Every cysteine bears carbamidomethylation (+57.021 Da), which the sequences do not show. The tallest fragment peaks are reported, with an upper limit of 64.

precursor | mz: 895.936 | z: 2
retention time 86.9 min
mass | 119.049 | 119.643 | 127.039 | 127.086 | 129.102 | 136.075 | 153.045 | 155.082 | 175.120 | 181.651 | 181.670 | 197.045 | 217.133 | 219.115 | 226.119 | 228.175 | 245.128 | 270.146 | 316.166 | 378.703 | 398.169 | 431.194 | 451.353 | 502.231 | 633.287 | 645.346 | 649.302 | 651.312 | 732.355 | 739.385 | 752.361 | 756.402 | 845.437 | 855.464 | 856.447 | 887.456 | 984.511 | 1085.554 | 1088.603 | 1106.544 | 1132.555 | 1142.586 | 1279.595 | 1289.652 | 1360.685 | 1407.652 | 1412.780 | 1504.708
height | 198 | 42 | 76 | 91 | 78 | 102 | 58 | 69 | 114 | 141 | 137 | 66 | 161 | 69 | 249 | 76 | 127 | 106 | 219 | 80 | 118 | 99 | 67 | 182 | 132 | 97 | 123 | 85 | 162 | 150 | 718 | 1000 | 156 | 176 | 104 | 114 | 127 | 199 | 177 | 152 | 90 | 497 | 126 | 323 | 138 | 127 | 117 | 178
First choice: ADPFAFGTEVPPQTASR (0.99)
Modified residues: none; Calculated monoisotopic mass: 1789.8635 Da; Share of listed intensity explained: 47%; Backbone bonds with an ion: 8 of 16; Protein match: 1,4-alpha-glucan branching enzyme GlgB (glgB, P9WN45); Location: 212-228; Order not fixed by the main ion series: A1-F4, P11-S16
Annotation: y1 175.120, int(FA) 219.115, int(PQ) 226.119, y2-NH3 245.128, y3-NH3 316.166, b4 431.194, b5 502.231, b6 649.302, y7-NH3 739.385, y7 756.402, y8 855.464, y9 984.511, y10 1085.554, y11 1142.586, y12 1289.652, y13 1360.685

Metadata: Sample organism: Mycobacterium tuberculosis H37Rv. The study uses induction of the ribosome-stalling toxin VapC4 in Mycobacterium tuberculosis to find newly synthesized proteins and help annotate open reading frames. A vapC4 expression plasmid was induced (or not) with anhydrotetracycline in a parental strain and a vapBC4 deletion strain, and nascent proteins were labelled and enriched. Proteins were proteolysed with trypsin. The measurements were made on Orbitrap Eclipse.